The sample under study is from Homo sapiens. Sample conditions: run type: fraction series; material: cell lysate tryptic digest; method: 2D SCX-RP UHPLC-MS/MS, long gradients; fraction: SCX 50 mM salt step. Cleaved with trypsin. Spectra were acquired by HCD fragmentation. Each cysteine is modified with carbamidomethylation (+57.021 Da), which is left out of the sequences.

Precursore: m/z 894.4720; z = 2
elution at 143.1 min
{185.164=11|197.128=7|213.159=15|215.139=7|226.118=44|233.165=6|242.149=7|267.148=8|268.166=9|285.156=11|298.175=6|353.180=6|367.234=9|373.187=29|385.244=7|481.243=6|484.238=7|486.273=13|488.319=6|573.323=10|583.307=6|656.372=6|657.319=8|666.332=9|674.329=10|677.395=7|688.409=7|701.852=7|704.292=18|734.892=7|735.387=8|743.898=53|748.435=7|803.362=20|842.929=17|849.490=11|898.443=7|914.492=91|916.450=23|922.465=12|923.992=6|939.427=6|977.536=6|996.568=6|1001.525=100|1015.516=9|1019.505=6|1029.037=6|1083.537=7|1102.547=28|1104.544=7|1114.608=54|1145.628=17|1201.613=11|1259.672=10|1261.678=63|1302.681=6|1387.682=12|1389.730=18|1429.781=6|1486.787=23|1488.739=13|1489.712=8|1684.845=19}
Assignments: 488.319 y4 | 914.492 y8 | 1001.525 y9 | 1114.608 y10 | 1261.678 y11 | 1389.730 y12 | 1486.787 y13 | 743.898 y13++ | 674.329 b6 | 734.892 y13-H2O++ | 735.387 y13-NH3++ | 226.118 PQ internal | 298.175 LSP internal | 373.187 PQF internal | 486.273 PQFL internal
Best candidate: LGMPQFLSPEAQ(deam)SLLR
Confidence: near certain
Mods: deamidation on Q12; Calculated mass: 1786.9288 Da; Error: +0.4 ppm; Organism: Homo sapiens; Neutral mass: 1786.929 Da